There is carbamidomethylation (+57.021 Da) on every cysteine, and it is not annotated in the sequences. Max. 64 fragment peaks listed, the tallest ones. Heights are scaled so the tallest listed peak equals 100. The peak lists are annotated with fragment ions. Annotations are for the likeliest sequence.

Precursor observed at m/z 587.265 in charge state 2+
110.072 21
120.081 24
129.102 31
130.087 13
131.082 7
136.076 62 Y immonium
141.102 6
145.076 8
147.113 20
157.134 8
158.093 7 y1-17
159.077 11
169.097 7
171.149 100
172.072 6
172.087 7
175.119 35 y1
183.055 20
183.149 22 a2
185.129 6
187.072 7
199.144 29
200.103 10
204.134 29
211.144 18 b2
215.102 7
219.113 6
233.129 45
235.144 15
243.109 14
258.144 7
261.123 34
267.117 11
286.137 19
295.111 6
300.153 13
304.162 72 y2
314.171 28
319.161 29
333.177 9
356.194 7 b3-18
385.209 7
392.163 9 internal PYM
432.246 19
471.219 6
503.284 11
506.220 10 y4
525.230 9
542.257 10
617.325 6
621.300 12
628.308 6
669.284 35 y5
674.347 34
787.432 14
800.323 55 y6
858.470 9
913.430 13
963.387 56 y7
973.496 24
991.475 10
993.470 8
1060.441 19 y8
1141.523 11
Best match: LPYMYSDER - 99%
Molecular formula: C52H76N12O17S | Calculated monoisotopic mass: 1172.5172 Da | Intensity explained: 33% | Bond coverage: 7 of 8 | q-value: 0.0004 | Measured neutral mass: 1172.515 Da | Stretches of unproven order: S6-D7

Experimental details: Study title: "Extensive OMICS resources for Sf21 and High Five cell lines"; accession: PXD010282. Organisms in this study: Spodoptera frugiperda and Trichoplusia ni. Sample details: strain: Sf21; material: cells; extract: tryptic peptides, high pH reversed-phase prefractionated; method: MaxQuant Andromeda peak list, HCD FTMS. Cleavage enzyme: trypsin. The software merged each recognised isotope cluster into one peak at charge 1.